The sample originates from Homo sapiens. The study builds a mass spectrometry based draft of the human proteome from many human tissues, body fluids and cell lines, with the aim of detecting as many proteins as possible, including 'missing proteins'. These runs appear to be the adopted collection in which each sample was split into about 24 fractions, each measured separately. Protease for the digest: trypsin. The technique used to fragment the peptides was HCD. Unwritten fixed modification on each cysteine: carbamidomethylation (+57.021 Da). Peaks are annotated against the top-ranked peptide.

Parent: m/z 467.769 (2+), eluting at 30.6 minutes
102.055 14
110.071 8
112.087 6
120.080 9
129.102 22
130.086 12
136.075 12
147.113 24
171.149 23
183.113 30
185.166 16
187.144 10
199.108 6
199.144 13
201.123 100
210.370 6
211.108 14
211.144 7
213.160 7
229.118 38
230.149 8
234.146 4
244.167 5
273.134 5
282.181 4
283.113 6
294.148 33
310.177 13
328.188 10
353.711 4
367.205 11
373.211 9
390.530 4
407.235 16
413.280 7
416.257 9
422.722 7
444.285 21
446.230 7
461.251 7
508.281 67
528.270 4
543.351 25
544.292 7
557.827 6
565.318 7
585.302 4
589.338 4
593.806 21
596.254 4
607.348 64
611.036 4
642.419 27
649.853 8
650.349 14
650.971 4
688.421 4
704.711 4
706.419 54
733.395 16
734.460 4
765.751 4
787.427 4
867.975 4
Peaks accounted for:
201.123: a2
508.281: y4
607.348: y5
706.419: y6
229.118: b2
294.148: y2
642.419: y6-CH4SO
543.351: y5-CH4SO
147.113: y1
171.149: VV-CO internal
129.102: y1-H2O
444.285: y4-CH4SO
407.235: y3
211.108: b2-H2O
102.055: a1
199.144: VV internal
310.177: b3-H2O
130.086: y1-NH3
328.188: b3
230.149: y2-CH4SO
353.711: y6++
589.338: y5-H2O
Candidate: EVVVTLM[Oxidation]K
Est. probability: 99%
Mods: oxidation on M7
Molecular formula: C41H75N9O13S
Backbone bonds with an ion: 6 of 7
Source protein: Intermembrane lipid transfer protein VPS13C (VPS13C, Q709C8)
Location: 1433-1440
Taxon: Homo sapiens